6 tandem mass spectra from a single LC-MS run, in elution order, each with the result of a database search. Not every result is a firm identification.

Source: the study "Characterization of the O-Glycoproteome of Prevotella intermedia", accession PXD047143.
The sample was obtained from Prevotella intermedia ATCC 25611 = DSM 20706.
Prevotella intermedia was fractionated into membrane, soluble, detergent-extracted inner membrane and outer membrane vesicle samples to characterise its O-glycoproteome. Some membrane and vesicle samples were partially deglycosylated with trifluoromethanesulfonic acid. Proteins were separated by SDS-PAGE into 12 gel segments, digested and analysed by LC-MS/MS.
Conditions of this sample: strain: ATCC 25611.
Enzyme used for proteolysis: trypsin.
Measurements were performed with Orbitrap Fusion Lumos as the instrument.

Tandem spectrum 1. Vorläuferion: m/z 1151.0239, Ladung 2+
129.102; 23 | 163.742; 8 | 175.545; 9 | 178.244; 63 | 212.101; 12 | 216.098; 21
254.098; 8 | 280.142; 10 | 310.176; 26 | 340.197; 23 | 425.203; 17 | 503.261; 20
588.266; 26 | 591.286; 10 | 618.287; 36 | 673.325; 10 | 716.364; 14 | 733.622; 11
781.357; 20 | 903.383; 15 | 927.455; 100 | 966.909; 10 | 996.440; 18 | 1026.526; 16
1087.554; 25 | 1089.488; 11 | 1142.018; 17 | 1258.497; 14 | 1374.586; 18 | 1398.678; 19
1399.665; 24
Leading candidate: NTNTGGKN(+0.98)DWGEVPNKYDYK, about even; NTN(+0.98)TGGKNDWGEVPNKYDYK, less likely
The peaks do not settle the modification site.
Precursor neutral mass: 2300.033 Da
Identified fragments for the leading candidate:
129.102; 23 "y1-H2O" | 163.742; 8 "?" | 175.545; 9 "?" | 178.244; 63 "?" | 212.101; 12 "int. PN" | 216.098; 21 "b2"
254.098; 8 "?" | 280.142; 10 "?" | 310.176; 26 "y2" | 340.197; 23 "int. PNK" | 425.203; 17 "y3" | 503.261; 20 "int. PNKY"
588.266; 26 "y4" | 591.286; 10 "?" | 618.287; 36 "int. PNKYD" | 673.325; 10 "b7" | 716.364; 14 "y5" | 733.622; 11 "?"
781.357; 20 "?" | 903.383; 15 "b9" | 927.455; 100 "y7" | 966.909; 10 "?" | 996.440; 18 "b18++" | 1026.526; 16 "y8"
1087.554; 25 "?" | 1089.488; 11 "?" | 1142.018; 17 "prec-H2O++" | 1258.497; 14 "b12-NH3" | 1374.586; 18 "b13" | 1398.678; 19 "y11"
1399.665; 24 "?"

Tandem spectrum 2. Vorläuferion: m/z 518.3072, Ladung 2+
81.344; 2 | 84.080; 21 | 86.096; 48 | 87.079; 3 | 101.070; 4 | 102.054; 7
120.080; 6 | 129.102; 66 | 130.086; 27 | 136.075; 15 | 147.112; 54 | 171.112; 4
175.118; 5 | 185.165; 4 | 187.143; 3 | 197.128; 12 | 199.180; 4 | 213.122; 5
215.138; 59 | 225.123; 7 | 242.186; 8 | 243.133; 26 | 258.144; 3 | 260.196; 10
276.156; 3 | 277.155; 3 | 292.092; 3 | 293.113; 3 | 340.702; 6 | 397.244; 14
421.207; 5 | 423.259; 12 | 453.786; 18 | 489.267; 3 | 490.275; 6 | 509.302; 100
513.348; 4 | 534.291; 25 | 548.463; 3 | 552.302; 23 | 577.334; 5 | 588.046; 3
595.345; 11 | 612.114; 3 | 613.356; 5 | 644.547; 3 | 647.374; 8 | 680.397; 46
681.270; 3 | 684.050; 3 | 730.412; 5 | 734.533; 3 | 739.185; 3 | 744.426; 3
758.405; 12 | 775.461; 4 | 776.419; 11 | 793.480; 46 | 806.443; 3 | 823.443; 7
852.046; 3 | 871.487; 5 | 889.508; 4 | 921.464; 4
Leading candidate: no reliable match
Precursor neutral mass: 1034.600 Da

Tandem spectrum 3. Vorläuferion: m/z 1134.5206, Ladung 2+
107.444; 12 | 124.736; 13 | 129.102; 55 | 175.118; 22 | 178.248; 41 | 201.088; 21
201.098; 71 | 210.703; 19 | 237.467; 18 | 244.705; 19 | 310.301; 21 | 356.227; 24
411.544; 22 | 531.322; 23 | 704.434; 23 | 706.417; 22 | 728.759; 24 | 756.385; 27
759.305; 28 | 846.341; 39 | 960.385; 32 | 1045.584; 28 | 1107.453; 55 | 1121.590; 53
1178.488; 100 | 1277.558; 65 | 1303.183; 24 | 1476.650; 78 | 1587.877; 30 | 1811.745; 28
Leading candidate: LKNTGYDAQVAFNSGNSM(+31.99)YR, more likely than not
Precursor neutral mass: 2267.027 Da
Identified fragments:
107.444; 12 "?" | 124.736; 13 "?" | 129.102; 55 "?" | 175.118; 22 "y1" | 178.248; 41 "?" | 201.088; 21 "?"
201.098; 71 "?" | 210.703; 19 "?" | 237.467; 18 "?" | 244.705; 19 "?" | 310.301; 21 "?" | 356.227; 24 "b3"
411.544; 22 "?" | 531.322; 23 "?" | 704.434; 23 "?" | 706.417; 22 "?" | 728.759; 24 "?" | 756.385; 27 "?"
759.305; 28 "y6" | 846.341; 39 "y7" | 960.385; 32 "y8" | 1045.584; 28 "?" | 1107.453; 55 "y9" | 1121.590; 53 "?"
1178.488; 100 "y10" | 1277.558; 65 "y11" | 1303.183; 24 "?" | 1476.650; 78 "y13" | 1587.877; 30 "?" | 1811.745; 28 "y16"

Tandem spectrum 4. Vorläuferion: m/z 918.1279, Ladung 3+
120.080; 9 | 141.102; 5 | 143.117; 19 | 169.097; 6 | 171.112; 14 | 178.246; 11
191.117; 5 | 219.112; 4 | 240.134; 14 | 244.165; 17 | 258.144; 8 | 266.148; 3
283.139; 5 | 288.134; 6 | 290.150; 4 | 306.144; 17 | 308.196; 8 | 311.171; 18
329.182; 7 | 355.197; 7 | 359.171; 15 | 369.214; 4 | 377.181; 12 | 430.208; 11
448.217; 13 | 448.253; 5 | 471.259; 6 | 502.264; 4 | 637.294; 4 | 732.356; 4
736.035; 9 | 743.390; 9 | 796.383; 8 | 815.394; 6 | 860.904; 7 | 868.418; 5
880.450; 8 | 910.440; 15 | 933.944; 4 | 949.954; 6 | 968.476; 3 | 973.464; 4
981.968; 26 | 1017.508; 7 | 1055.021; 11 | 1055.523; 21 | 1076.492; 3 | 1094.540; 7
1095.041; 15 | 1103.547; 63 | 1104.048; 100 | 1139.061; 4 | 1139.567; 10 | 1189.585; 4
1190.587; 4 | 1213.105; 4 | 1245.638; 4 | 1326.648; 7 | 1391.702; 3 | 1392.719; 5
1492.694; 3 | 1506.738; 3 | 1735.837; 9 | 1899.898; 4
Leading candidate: AVSAFAPPIYTQDFNLHHQE(+14.02)VEPK, more likely than not; AVSAFAPPIYTQDFNLHHQEVE(+14.02)PK, less likely
The peaks do not settle the modification site.
Precursor neutral mass: 2751.362 Da
Identified fragments for the leading candidate:
120.080; 9 "imm F" | 141.102; 5 "int. AP-CO" | 143.117; 19 "a2" | 169.097; 6 "int. AP" | 171.112; 14 "b2" | 178.246; 11 "?"
191.117; 5 "int. AF-CO" | 219.112; 4 "int. AF" | 240.134; 14 "b3-H2O" | 244.165; 17 "y2" | 258.144; 8 "b3" | 266.148; 3 "int. APP"
283.139; 5 "?" | 288.134; 6 "int. SAF-H2O" | 290.150; 4 "int. AFA" | 306.144; 17 "int. SAF" | 308.196; 8 "int. PPI" | 311.171; 18 "b4-H2O"
329.182; 7 "b4" | 355.197; 7 "y3-H2O" | 359.171; 15 "?" | 369.214; 4 "?" | 377.181; 12 "int. SAFA" | 430.208; 11 "?"
448.217; 13 "?" | 448.253; 5 "?" | 471.259; 6 "int. PPIY" | 502.264; 4 "?" | 637.294; 4 "?" | 732.356; 4 "?"
736.035; 9 "?" | 743.390; 9 "y6" | 796.383; 8 "?" | 815.394; 6 "?" | 860.904; 7 "?" | 868.418; 5 "y14++"
880.450; 8 "y7" | 910.440; 15 "?" | 933.944; 4 "?" | 949.954; 6 "y15++" | 968.476; 3 "?" | 973.464; 4 "?"
981.968; 26 "?" | 1017.508; 7 "y8" | 1055.021; 11 "y17++" | 1055.523; 21 "y17++ iso1" | 1076.492; 3 "?" | 1094.540; 7 "y18-H2O++"
1095.041; 15 "y18-NH3++" | 1103.547; 63 "y18++" | 1104.048; 100 "y18++ iso1" | 1139.061; 4 "y19++" | 1139.567; 10 "y19++ iso1" | 1189.585; 4 "?"
1190.587; 4 "b21++" | 1213.105; 4 "?" | 1245.638; 4 "?" | 1326.648; 7 "?" | 1391.702; 3 "y11" | 1392.719; 5 "?"
1492.694; 3 "?" | 1506.738; 3 "y12" | 1735.837; 9 "?" | 1899.898; 4 "?"

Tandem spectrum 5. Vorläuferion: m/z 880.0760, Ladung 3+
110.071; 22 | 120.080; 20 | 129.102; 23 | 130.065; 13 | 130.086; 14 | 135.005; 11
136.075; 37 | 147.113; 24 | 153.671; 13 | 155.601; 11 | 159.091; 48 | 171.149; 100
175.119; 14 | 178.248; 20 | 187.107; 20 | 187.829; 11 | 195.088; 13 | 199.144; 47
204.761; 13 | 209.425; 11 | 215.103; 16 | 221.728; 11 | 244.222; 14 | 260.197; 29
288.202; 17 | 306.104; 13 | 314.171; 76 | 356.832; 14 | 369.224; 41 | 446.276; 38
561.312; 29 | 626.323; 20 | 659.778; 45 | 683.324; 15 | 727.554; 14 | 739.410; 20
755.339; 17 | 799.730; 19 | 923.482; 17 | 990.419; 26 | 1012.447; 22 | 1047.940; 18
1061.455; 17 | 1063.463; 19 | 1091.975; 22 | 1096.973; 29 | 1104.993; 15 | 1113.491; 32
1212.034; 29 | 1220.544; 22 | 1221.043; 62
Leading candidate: VVDVTTNSSVYDITTSEEVDWLK + a potassium ion in place of a proton (+37.956 Da) (site open), about even
Precursor neutral mass: 2637.206 Da
Identified fragments:
110.071; 22 "?" | 120.080; 20 "?" | 129.102; 23 "y1-H2O" | 130.065; 13 "?" | 130.086; 14 "y1-NH3" | 135.005; 11 "?"
136.075; 37 "imm Y" | 147.113; 24 "y1" | 153.671; 13 "?" | 155.601; 11 "?" | 159.091; 48 "imm W" | 171.149; 100 "a2"
175.119; 14 "?" | 178.248; 20 "?" | 187.107; 20 "int. SV" | 187.829; 11 "?" | 195.088; 13 "?" | 199.144; 47 "b2"
204.761; 13 "?" | 209.425; 11 "?" | 215.103; 16 "int. VD" | 221.728; 11 "?" | 244.222; 14 "?" | 260.197; 29 "y2"
288.202; 17 "?" | 306.104; 13 "?" | 314.171; 76 "b3" | 356.832; 14 "?" | 369.224; 41 "?" | 446.276; 38 "y3"
561.312; 29 "?" | 626.323; 20 "?" | 659.778; 45 "?" | 683.324; 15 "?" | 727.554; 14 "?" | 739.410; 20 "?"
755.339; 17 "?" | 799.730; 19 "?" | 923.482; 17 "?" | 990.419; 26 "?" | 1012.447; 22 "y17++" | 1047.940; 18 "?"
1061.455; 17 "?" | 1063.463; 19 "?" | 1091.975; 22 "?" | 1096.973; 29 "?" | 1104.993; 15 "?" | 1113.491; 32 "y19++"
1212.034; 29 "y21-NH3++" | 1220.544; 22 "y21++" | 1221.043; 62 "y21++ iso1"

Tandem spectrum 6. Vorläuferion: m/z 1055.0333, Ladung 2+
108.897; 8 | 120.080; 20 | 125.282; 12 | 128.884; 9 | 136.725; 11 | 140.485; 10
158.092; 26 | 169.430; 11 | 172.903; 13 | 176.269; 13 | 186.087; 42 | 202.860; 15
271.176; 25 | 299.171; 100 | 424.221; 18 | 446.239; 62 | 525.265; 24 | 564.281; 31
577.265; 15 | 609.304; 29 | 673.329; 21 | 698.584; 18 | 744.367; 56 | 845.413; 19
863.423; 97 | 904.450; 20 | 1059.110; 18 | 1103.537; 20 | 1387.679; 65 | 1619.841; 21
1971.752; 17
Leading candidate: NALFYLPENLAPAKDNFAT, highly likely
Formula: C98H145N23O29; Calculated mass: 2108.0579 Da; Backbone bonds with an ion: 6 of 18; Precursor neutral mass: 2108.052 Da; Peptide ends: one end was not made by the enzyme; Residues the ladder does not order: N1-A2, P7-A11, P12-T19
Identified fragments:
108.897; 8 "?" | 120.080; 20 "imm F" | 125.282; 12 "?" | 128.884; 9 "?" | 136.725; 11 "?" | 140.485; 10 "?"
158.092; 26 "a2" | 169.430; 11 "?" | 172.903; 13 "?" | 176.269; 13 "?" | 186.087; 42 "b2" | 202.860; 15 "?"
271.176; 25 "a3" | 299.171; 100 "b3" | 424.221; 18 "int. LFY" | 446.239; 62 "b4" | 525.265; 24 "int. PENLA" | 564.281; 31 "?"
577.265; 15 "?" | 609.304; 29 "b5" | 673.329; 21 "int. PAKDNF" | 698.584; 18 "?" | 744.367; 56 "?" | 845.413; 19 "y8-H2O"
863.423; 97 "y8" | 904.450; 20 "?" | 1059.110; 18 "?" | 1103.537; 20 "?" | 1387.679; 65 "y13" | 1619.841; 21 "?"
1971.752; 17 "?"